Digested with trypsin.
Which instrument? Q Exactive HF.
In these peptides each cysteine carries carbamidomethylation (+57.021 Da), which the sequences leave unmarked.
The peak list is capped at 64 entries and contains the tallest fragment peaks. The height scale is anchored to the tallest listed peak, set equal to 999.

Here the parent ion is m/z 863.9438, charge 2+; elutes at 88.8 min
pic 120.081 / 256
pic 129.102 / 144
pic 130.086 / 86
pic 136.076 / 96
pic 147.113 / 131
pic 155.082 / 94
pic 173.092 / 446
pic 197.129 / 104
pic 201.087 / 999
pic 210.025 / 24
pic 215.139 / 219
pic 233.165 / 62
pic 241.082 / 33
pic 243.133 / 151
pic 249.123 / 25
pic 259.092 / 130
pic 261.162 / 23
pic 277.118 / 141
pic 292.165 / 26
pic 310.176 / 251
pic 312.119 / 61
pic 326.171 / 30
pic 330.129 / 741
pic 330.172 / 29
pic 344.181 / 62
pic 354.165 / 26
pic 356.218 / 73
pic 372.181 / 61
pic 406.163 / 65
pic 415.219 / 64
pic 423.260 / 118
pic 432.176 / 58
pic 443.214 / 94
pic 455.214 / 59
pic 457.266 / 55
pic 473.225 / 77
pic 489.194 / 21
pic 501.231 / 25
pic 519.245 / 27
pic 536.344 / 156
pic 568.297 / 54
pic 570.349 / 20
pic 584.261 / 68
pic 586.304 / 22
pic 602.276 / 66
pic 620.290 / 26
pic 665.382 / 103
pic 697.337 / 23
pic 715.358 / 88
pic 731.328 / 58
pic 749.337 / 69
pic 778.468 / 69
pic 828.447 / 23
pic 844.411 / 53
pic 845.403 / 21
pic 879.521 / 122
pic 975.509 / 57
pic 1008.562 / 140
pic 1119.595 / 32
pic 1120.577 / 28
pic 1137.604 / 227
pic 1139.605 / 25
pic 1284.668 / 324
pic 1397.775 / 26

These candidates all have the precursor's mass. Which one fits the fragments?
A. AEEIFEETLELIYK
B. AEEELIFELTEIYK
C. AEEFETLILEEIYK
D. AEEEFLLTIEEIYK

It is A, AEEIFEETLELIYK.

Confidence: 99%
What each peak is: {"b2": 201.09, "b3": 330.13, "a2": 173.09, "y10": 1284.67, "imm F": 120.08, "y2": 310.18, "y9": 1137.60, "int. TL": 215.14, "y4": 536.34, "int. EI": 243.13, "y1-H2O": 129.10, "int. FE": 277.12, "y8": 1008.56, "y1": 147.11, "int. EE": 259.09, "y7": 879.52, "y3": 423.26, "int. TL-H2O": 197.13, "y5": 665.38, "imm Y": 136.08, "b4": 443.21, "y1-NH3": 130.09, "int. EETL": 473.23, "int. LEL": 356.22, "y6": 778.47, "int. FEE": 406.16, "a4": 415.22, "int. ETL": 344.18, "int. IF-CO": 233.17, "b3-H2O": 312.12, "int. TLEL": 457.27, "int. EE-H2O": 241.08, "y9-H2O": 1119.60, "int. ETL-H2O": 326.17, "y9-NH3": 1120.58, "int. EEIF": 519.25, "y2-H2O": 292.17, "int. FE-CO": 249.12, "int. IF": 261.16}